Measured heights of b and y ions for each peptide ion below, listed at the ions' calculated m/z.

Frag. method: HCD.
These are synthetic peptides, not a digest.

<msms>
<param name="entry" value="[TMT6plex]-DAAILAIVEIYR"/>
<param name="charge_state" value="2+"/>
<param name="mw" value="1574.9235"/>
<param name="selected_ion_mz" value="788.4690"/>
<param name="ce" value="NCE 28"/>
<peak_mz>175.119 338.182 345.197 416.234 451.266 487.271 580.309 600.355 679.377 713.440 784.477 792.461 863.499 897.561 976.583 996.629 1089.667 1125.672 1160.704 1231.741</peak_mz>
<h>48 12 79 53 84 68 19 100 14 68 70 34 55 58 78 25 35 41 26 19</h>
<assignment>"y1" "y2" "b1" "b2" "y3" "b3" "y4" "b4" "y5" "b5" "b6" "y6" "y7" "b7" "y8" "b8" "y9" "b9" "y10" "y11"</assignment>
</msms>

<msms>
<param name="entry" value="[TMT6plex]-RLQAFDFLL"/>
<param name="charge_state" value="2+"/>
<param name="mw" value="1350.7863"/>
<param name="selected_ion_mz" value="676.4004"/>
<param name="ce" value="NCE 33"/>
<peak_mz>132.102 245.186 349.729 386.271 423.263 480.777 554.311 610.853 960.546 1107.615</peak_mz>
<h>2 7 1 1 3 100 36 21 6 5</h>
<assignment>"y1" "y2" "b4++" "b1" "b5++" "b6++" "b7++" "b8++" "b6" "b7"</assignment>
</msms>

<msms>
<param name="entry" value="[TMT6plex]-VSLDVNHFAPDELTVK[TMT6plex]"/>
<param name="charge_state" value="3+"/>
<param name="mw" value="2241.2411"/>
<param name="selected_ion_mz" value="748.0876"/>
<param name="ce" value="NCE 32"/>
<peak_mz>329.239 376.276 416.271 475.344 497.780 515.803 529.355 551.321 571.314 576.392 606.832 644.382 689.476 693.385 712.872 743.450 777.393 799.941 818.518 833.936 857.493 884.459 933.545 957.512 994.552 1030.598 1101.635 1141.620 1212.657 1248.704</peak_mz>
<h>3 22 1 13 100 8 2 4 62 23 77 20 12 5 6 10 7 2 13 4 63 2 6 1 8 83 33 4 4 9</h>
<assignment>"b1" "y1" "b2" "y2" "b7++" "y7++" "b3" "y8++" "b8++" "y3" "b9++" "b4" "y4" "y10++" "b11++" "b5" "b12++" "y12++" "y5" "b13++" "b6" "b14++" "y6" "y15++" "b7" "y7" "y8" "b8" "b9" "y9"</assignment>
</msms>

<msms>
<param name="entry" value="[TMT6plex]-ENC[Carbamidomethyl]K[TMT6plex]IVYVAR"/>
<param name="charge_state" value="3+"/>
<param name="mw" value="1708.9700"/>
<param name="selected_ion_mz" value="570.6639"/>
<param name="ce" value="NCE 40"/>
<peak_mz>175.119 246.156 345.224 359.213 473.256 495.776 508.288 539.353 552.318 601.852 607.356 619.368 633.286 676.390 683.384 720.440 732.918 768.436 990.544 1077.698 1103.628 1202.697</peak_mz>
<h>100 11 7 21 11 62 19 5 76 87 19 8 7 21 50 14 17 19 1 1 1 1</h>
<assignment>"y1" "y2" "y3" "b1" "b2" "b4++" "y4" "y7++" "b5++" "b6++" "y5" "y8++" "b3" "y9++" "b7++" "y6" "b8++" "b9++" "b4" "y7" "b5" "b6"</assignment>
</msms>

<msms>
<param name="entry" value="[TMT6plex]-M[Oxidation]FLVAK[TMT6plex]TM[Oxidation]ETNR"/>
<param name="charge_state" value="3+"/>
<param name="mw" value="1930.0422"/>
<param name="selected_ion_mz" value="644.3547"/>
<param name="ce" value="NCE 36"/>
<peak_mz>175.119 289.162 377.206 390.210 519.252 524.274 582.864 598.319 633.388 637.358 647.853 666.288 704.395 736.427 767.335 771.427 777.929 807.464 821.951 878.973 1195.630</peak_mz>
<h>100 17 28 75 19 22 31 17 19 22 14 8 11 22 8 11 31 25 6 8 6</h>
<assignment>"y1" "y2" "b1" "y3" "y4" "b2" "b6++" "y8++" "b7++" "b3" "y9++" "y5" "y10++" "b4" "y6" "b9++" "y11++" "b5" "b10++" "b11++" "y8"</assignment>
</msms>

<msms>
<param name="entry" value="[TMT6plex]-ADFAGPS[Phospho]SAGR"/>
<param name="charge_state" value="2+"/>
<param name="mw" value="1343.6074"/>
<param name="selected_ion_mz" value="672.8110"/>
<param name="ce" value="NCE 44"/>
<peak_mz>175.119 232.140 301.207 303.178 390.210 416.234 563.303 634.340 691.361 929.388</peak_mz>
<h>58 8 36 7 13 100 44 41 44 3</h>
<assignment>"y1" "y2" "b1" "y3" "y4" "b2" "b3" "b4" "b5" "y9"</assignment>
</msms>

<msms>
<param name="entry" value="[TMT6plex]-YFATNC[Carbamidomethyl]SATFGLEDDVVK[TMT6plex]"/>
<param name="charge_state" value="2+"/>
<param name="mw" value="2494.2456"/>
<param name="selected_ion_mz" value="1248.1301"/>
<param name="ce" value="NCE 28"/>
<peak_mz>376.276 393.234 475.344 540.302 574.413 611.339 689.440 712.387 804.466 826.430 933.509 986.460 1073.492 1103.615 1144.529 1245.577 1250.683 1351.731 1392.646 1422.768 1449.667 1509.800 1562.751 1806.821 1884.921</peak_mz>
<h>100 42 36 45 93 42 80 31 28 24 22 20 20 55 34 32 35 31 22 16 8 12 7 14 7</h>
<assignment>"y1" "b1" "y2" "b2" "y3" "b3" "y4" "b4" "y5" "b5" "y6" "b6" "b7" "y8" "b8" "b9" "y9" "y10" "b10" "y11" "b11" "y12" "b12" "b14" "y15"</assignment>
</msms>

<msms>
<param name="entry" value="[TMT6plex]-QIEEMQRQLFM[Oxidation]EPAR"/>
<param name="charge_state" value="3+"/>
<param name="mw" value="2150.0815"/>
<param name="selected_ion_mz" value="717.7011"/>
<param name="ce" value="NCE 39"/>
<peak_mz>120.081 175.119 246.156 343.209 358.229 471.313 472.251 572.803 600.355 636.832 693.374 729.398 766.908 840.426 860.439 988.497</peak_mz>
<h>21 100 4 95 71 33 12 21 52 23 26 78 25 4 30 19</h>
<assignment>"immonium F" "y1" "y2" "y3" "b1" "b2" "y4" "b7++" "b3" "b8++" "b9++" "b4" "b10++" "b11++" "b5" "b6"</assignment>
</msms>

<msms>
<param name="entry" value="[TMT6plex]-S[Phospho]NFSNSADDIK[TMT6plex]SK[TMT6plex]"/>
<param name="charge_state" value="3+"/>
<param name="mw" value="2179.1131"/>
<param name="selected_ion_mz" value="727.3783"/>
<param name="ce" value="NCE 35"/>
<peak_mz>376.276 397.169 410.786 463.308 467.328 524.842 582.355 617.874 658.280 661.390 718.411 761.927 820.566 835.462 892.483 933.650 1048.677 1132.451 1163.704 1234.741 1247.478</peak_mz>
<h>18 11 9 21 100 49 8 5 4 8 10 13 6 7 9 5 2 4 3 2 4</h>
<assignment>"y1" "b1" "y3++" "y2" "y4++" "y5++" "y6++" "y7++" "b3" "y8++" "y9++" "y10++" "y3" "y11++" "y12++" "y4" "y5" "b8" "y6" "y7" "b9"</assignment>
</msms>